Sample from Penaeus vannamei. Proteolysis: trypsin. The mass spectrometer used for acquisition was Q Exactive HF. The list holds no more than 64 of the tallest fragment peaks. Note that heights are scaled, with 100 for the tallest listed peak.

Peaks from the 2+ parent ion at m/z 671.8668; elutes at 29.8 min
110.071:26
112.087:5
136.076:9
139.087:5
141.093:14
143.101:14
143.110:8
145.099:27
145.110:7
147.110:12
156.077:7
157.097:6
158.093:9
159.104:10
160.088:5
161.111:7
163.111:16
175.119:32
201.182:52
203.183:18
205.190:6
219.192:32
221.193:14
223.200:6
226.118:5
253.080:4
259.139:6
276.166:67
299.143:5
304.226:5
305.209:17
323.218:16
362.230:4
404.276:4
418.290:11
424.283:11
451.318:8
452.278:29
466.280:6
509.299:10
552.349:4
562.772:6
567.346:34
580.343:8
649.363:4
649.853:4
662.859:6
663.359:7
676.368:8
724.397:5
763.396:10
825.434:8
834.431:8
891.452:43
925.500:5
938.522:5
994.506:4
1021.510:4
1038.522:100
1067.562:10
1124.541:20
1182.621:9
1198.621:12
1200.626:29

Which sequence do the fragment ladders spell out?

A neutral mass of 1341.719 Da follows from the precursor at m/z 671.8668 with charge 2+.

y ions, from the C-terminus, starting at water plus a proton (19.018):
y1 175.119: +156.101 = R
y2 276.166: +101.047 = T
y? 676.368: +400.202 = a gap that this step does not resolve
y? 763.396: +87.028 = S
y? 834.431: +71.035 = A
y? 891.452: +57.021 = G
What is left from the last y ion to MH+: 451.27 = F with the terminal +304.21

In the b series, reading runs from the N-terminus and begins at a proton (1.007):
b1 452.278: +451.271 = F with the terminal +304.21
b2 509.299: +57.021 = G
b3 580.343: +71.044 = A
b5 724.397: +144.054 = a gap that fits G + S (order open)
b6 825.434: +101.037 = T
b7 938.522: +113.088 = L/I
b8 1067.562: +129.040 = E
The gap from the last b ion to the whole peptide (MH+, less water) is 257.15, which corresponds to a gap that fits R + T (order open)

Between the cleavages of b 724.397 and y 676.368, by the precursor mass: 57.03 = G

The match is (+304.21)-FGASGTIETR (calculated mass 1341.720 Da). Caveat: nothing in these steps tells L from I.

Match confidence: 0.99
Peak labels: 175.119 (y1+), 276.166 (y2+), 676.368 (y6+), 763.396 (y7+), 834.431 (y8+), 891.452 (y9+), 452.278 (b1+), 509.299 (b2+), 580.343 (b3+), 724.397 (b5+), 825.434 (b6+), 938.522 (b7+), 1067.562 (b8+), 158.093 (y1-NH3+), 259.139 (y2-NH3+), 649.363 (b4-H2O+), 424.283 (a1+), 552.349 (a3+), 662.859 (precursor-H2O++), 663.359 (precursor-NH3++), 112.087 (imm. R-NH3)